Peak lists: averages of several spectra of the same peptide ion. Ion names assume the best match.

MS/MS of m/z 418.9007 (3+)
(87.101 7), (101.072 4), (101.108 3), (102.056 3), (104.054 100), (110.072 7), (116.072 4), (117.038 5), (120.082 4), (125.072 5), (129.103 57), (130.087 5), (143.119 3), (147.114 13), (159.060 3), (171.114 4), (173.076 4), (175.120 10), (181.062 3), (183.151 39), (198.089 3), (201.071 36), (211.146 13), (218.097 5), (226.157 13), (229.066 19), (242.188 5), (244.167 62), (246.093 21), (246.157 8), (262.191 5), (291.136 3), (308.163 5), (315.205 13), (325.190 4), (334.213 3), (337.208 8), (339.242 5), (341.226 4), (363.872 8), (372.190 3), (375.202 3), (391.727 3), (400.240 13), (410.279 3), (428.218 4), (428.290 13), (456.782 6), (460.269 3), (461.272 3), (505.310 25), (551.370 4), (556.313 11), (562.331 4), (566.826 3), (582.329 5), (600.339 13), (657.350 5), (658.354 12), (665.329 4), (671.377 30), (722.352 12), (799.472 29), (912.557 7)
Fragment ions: imm(K) at 101.108 | imm(M) at 104.054 | y1-18 at 129.103 | y1-17 at 130.087 | y1 at 147.114 | int. PL-28 at 183.151 | int. PL at 211.146 | a2 at 218.097 | y2-18 at 226.157 | b2-17 at 229.066 | int. LK at 242.188 | y2 at 244.167 | b2 at 246.093 | y3 at 315.205 | int. NPL at 325.190 | y10^3 at 337.208 | int. PLK at 339.242 | int. KAGD at 372.190 | y8-17^2 at 391.727 | y8^2 at 400.240 | y4-18 at 410.279 | y4 at 428.290 | y9^2 at 456.782 | y10^2 at 505.310 | y11^2 at 562.331 | y6-18 at 582.329 | y6 at 600.339 | y7 at 671.377 | y8 at 799.472 | y9 at 912.557
Hits:
1. MNPLKAGDIAPK (very high, 99%)
Modified residues: none
Elemental formula: C55H95N15O16S
Monoisotopic mass: 1253.6802 Da
Intensity explained: 72%
Bond coverage: 10 of 11
Taxon: Escherichia coli

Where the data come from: Taxonomy: Escherichia coli. Fragmentation | HCD.